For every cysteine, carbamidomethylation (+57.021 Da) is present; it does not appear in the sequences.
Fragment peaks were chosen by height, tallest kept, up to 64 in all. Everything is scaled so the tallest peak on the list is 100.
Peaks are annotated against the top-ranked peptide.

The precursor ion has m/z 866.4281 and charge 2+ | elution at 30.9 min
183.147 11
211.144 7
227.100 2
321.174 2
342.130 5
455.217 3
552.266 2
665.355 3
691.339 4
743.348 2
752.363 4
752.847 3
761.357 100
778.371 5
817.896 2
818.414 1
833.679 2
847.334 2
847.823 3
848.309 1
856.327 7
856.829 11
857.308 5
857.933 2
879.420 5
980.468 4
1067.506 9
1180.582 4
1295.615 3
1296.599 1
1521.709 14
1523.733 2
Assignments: 183.147 -> a2+, 211.144 -> b2+, 321.174 -> y3+, 342.130 -> int(PED), 455.217 -> int(IPED), 552.266 -> b5+, 665.355 -> b6+, 691.339 -> y7+, 752.847 -> y15-NH3++, 761.357 -> y15++, 778.371 -> y8+, 817.896 -> y16++, 879.420 -> y9+, 980.468 -> y10+, 1067.506 -> y11+, 1180.582 -> y12+, 1295.615 -> y13+, 1521.709 -> y15+
Putative peptide: PIPEDLSTTSGGQQSSK, probability 0.99
Calculated mass: 1730.8323 Da
Bond coverage: 10 of 16
Taxon: Homo sapiens
Precursor neutral mass: 1730.842 Da

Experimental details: The sample derives from Homo sapiens. Spectra were acquired by HCD fragmentation.